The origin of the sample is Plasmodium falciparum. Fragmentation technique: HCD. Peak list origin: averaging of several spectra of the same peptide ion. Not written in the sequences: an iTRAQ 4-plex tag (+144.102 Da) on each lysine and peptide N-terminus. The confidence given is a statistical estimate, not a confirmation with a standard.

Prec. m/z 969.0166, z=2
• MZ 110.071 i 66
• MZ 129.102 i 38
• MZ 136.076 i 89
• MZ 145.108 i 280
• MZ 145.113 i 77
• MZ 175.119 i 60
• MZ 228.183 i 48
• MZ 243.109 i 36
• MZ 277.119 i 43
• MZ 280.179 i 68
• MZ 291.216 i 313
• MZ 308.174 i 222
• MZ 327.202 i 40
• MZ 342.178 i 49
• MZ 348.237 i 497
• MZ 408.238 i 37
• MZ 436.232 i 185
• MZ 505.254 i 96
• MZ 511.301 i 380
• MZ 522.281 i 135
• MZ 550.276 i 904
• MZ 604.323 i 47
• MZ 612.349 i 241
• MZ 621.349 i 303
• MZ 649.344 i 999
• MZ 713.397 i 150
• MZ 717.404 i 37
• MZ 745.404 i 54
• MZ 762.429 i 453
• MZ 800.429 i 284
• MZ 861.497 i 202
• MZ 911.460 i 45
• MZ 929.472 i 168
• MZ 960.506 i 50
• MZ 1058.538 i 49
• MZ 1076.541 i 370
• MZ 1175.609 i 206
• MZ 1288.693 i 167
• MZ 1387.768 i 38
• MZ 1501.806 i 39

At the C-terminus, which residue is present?
Lysine, written K.

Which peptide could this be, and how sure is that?
YQNVLVFESTTYGK
ID confidence: near certain

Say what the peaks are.
  291.216 y(1)
  348.237 y(2)
  511.301 y(3)
  612.349 y(4)
  713.397 y(5)
  800.429 y(6)
  929.472 y(7)
  1076.541 y(8)
  1175.609 y(9)
  1288.693 y(10)
  1387.768 y(11)
  1501.806 y(12)
  308.174 b(1)
  436.232 b(2)
  550.276 b(3)
  649.344 b(4)
  762.429 b(5)
  861.497 b(6)
  911.460 y(7)-H2O
  1058.538 y(8)-H2O
  745.404 b(5)-NH3
  280.179 a(1)
  408.238 a(2)
  522.281 a(3)
  621.349 a(4)
  960.506 p-NH3^2
  243.109 internal-QN
  277.119 internal-FE
  327.202 internal-NVL
  342.178 internal-QNV
  136.076 Y immonium
  145.108 whole tag

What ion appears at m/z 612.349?
Ion: y(4). m/z: 612.349. Corresponds to the last 4 residues (TYGK), charge 1+.

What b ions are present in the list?
b1, b2, b3, b4, b5 and b6.

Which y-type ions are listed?
y1, y2, y3, y4, y5, y6, y7, y8, y9, y10, y11 and y12.